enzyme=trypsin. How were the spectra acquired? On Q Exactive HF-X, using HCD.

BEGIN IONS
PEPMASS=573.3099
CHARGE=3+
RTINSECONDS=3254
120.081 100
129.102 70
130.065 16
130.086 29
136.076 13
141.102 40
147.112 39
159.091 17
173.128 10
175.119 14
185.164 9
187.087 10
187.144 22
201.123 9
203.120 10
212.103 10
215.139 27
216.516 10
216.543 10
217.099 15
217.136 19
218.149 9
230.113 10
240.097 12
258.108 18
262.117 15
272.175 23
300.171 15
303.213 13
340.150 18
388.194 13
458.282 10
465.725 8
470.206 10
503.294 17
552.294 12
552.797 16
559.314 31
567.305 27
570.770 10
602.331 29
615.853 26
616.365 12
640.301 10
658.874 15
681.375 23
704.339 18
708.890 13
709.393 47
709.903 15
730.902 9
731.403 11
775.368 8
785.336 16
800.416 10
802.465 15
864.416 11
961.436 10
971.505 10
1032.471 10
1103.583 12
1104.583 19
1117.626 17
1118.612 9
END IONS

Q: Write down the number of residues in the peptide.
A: Its length is 14 residues.

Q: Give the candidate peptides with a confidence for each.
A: QEVMISDLEERLKK
Estimated probability: 99%

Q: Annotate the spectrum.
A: 129.102 y(1)-H2O | 147.112 y(1) | 559.314 y(9)^2+ | 130.086 y(1)-NH3 | 567.305 precursor-H2O^3+ | 615.853 y(10)^2+ | 681.375 y(11)^2+ | 258.108 b(2) | 340.150 b(3)-NH3 | 1117.626 y(9) | 785.336 b(7)-H2O | 802.465 y(6) | 240.097 b(2)-H2O | 731.403 y(12)^2+ iso1 | 470.206 b(4)-H2O | 458.282 y(7)^2+ | 230.113 a(2) | 730.902 y(12)^2+

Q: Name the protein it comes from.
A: Myosin-10 (Myh10, Q61879), residues 1032 to 1045.

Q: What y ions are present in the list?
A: y1, y6, y7, y9, y10, y11 and y12.

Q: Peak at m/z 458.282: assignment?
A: The ion at m/z 458.282 is y(7)^2+, corresponding to the last 7 residues (LEERLKK), charge 2+.